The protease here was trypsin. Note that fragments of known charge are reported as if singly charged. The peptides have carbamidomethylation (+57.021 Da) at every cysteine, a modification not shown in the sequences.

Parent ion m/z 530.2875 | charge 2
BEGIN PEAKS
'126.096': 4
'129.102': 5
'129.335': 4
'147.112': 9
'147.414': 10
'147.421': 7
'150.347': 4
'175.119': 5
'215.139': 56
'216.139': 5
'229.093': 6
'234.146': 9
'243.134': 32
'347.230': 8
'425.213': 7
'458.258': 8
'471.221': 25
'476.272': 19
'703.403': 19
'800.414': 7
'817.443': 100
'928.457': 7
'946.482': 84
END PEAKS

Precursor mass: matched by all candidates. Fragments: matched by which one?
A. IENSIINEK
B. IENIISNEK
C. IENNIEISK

Option C. Matched ions (b and y): 5 for A, 5 for B and 9 for C.

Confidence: almost certain
Explained peaks:
mz,ion
129.102,y1-H2O
147.112,y1
215.139,a2
216.139,a2 13C
229.093,internal-NN
234.146,y2
243.134,b2
347.230,y3
458.258,y4-H2O
471.221,b4
476.272,y4
703.403,y6
800.414,y7-NH3
817.443,y7
946.482,y8